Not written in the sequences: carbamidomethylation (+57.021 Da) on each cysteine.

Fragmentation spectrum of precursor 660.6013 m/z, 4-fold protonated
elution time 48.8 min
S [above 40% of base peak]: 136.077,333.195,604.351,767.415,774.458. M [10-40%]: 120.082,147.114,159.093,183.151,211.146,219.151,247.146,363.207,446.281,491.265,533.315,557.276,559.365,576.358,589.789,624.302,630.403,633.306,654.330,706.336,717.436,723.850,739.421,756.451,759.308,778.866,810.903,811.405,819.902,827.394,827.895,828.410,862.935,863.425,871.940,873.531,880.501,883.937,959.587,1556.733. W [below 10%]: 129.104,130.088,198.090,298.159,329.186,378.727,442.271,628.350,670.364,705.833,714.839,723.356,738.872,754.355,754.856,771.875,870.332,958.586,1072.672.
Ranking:
- LPPPAGAYIQNEHSYQVGSALLWK, 0.98
Matched intensity: 67%
From protein: THAP domain-containing protein 7 (THAP7, Q9BT49)
Protein's organism: Homo sapiens
Precursor neutral mass: 2638.376 Da
Stretches of unproven order: L1-P2, P3-G6, Q10-Y15
Matched peaks:
* 129.104 = y1-H2O
* 130.088 = y1-NH3
* 136.077 = Imm-Y
* 147.114 = y1
* 159.093 = Imm-W
* 183.151 = a2
* 211.146 = b2
* 329.186 = int. GSAL
* 333.195 = y2
* 363.207 = int. PPPA
* 378.727 = y7-H2O²⁺
* 446.281 = y3
* 491.265 = int. PPPAGA
* 533.315 = b6
* 557.276 = int. PPAGAY
* 559.365 = y4
* 576.358 = a7
* 604.351 = b7
* 630.403 = y5
* 717.436 = y6
* 739.421 = a8
* 756.451 = y7-H2O
* 767.415 = b8
* 774.458 = y7
* 810.903 = b15-H2O²⁺
* 811.405 = b15-H2O²⁺ isotope
* 819.902 = b15²⁺
* 871.940 = y15-NH3²⁺
* 873.531 = y8
* 880.501 = b9
* 883.937 = b16²⁺

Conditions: The sample was taken from Homo sapiens. The proteins had been digested by trypsin. Fragmented using HCD.